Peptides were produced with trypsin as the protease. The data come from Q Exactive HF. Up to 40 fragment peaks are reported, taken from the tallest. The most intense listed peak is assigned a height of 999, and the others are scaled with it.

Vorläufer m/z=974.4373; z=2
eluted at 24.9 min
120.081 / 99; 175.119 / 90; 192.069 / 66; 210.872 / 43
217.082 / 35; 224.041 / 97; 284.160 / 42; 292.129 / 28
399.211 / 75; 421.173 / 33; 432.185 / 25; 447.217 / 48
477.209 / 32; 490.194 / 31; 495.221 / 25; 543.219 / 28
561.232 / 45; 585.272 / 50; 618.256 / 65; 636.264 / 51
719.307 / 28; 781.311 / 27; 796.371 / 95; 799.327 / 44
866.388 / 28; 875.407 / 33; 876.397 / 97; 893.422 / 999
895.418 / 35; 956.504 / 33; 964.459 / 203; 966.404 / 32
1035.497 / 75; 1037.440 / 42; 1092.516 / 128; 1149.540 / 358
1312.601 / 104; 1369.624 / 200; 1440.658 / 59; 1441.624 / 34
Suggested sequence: TDFGSAGYGGAAPPNGESHR
ID confidence: 99%
Modifications: none; Chemical formula: C82H118N26O30; Error: +4.8 ppm; Share of listed intensity explained: 86%; Measured neutral mass: 1946.860 Da; Residues whose order the peaks leave open: T1-D2, F3-G4, P14-N15, G16-E17, S18-H19
Ions assigned:
120.081: Imm-F
175.119: y1
217.082: b2
292.129: int FGS
399.211: y3
421.173: b4
490.194: b5-18
495.221: int PPNGE
561.232: b6-18
585.272: y5
618.256: b7-18
636.264: b7
781.311: b8-18
796.371: y7
799.327: b8
866.388: y18^2
875.407: y8-18
876.397: y8-17
893.422: y8
964.459: y9
966.404: b11-18
1035.497: y10
1037.440: b12-18
1092.516: y11
1149.540: y12
1312.601: y13
1369.624: y14
1440.658: y15